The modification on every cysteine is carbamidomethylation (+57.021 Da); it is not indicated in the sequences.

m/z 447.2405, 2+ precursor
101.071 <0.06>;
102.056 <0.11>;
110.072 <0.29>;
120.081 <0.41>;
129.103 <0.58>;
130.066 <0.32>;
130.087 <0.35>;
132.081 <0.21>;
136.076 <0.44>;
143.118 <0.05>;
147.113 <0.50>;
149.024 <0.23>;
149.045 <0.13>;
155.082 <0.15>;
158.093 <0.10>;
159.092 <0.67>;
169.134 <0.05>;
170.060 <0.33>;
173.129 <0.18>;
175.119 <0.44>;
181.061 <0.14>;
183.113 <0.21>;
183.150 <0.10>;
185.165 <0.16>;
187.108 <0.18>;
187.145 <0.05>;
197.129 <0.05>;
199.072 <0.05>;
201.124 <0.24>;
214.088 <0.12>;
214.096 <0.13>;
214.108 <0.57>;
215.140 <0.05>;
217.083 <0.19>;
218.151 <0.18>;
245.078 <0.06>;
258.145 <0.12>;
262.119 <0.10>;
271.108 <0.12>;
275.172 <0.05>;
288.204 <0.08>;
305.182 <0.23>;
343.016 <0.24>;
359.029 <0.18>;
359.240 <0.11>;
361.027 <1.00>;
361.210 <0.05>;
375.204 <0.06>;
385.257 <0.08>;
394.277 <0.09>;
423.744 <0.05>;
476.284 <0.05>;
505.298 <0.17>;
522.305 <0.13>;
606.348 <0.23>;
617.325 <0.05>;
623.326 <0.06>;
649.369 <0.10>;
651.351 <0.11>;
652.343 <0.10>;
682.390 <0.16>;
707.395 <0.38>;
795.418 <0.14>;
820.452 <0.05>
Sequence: WTTSLSAK, 99%
Elemental formula: C40H64N10O13
Intensity explained: 29%
Protein: T-cell surface antigen CD2 (CD2, P06729)
Residues: 176-183
Order not shown by the fragments: S4-L5
Interpreted peaks: y1-H2O at 129.103, y1-NH3 at 130.087, y1 at 147.113, Imm-W at 159.092, y2-NH3 at 201.124, y2 at 218.151, y3 at 305.182, y5 at 505.298, y6 at 606.348, y7 at 707.395

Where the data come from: Antibody cross-linked to CNBr-activated Sepharose 4B, pull-down from membrane or nuclear extracts; target band excised from Coomassie-stained SDS-PAGE, in-gel digested; LC-MS/MS on Q Exactive or LTQ Orbitrap Velos. Experimental condition: material: SDS-PAGE gel band of immunoprecipitate; treatment: immunoprecipitation with monoclonal antibody; extract: antibody pull-down, in-gel digest. The protease used was trypsin. Fragmentation was carried out by HCD.